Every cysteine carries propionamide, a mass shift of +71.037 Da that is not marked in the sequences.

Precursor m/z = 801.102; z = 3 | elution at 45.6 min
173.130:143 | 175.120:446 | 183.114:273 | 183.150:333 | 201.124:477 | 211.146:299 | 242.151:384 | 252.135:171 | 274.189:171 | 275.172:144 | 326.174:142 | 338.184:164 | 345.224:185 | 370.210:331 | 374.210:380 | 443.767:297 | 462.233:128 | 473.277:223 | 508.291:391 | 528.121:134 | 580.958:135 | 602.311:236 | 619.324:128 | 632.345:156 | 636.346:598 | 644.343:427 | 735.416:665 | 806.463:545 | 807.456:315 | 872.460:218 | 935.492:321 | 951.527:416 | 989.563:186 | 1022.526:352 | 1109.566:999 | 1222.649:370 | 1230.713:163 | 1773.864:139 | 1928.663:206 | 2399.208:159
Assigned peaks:
1109.566,y10
735.416,y6
636.346,y5
806.463,y7
201.124,a2
175.120,y1
644.343,int(PLYVNG)
508.291,y4
374.210,int(PLY)
1222.649,y11
1022.526,y9
183.150,int(PL-CO)
935.492,y8
211.146,int(PL)
602.311,b5
473.277,int(VPLY)
872.460,b8
345.224,y3
274.189,y2
252.135,int(GPP)
326.174,b3
619.324,y5-NH3
462.233,int(AVQY)
Sequence: EVPLYVNGPPIISSEAVQYAVR, 99%
Modifications: none | Chemical formula: C110H173N27O33 | Bonds covered: 14 of 21 | Protein match: Kin of IRRE-like protein 1 (KIRREL1, Q96J84) | Species: Homo sapiens | Precursor neutral mass: 2400.284 Da | Residues the ladder does not order: E1-P3, L4-Y5, V6-G8, P9-I11

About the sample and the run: This one is from Homo sapiens. Sample details: material: primary hepatic stellate cells; treatment: vehicle (PBS); time: 1 h; extract: anti-His tag co-immunoprecipitation. The proteins were cleaved with trypsin. The spectra come from Orbitrap Fusion, and fragmentation was by HCD.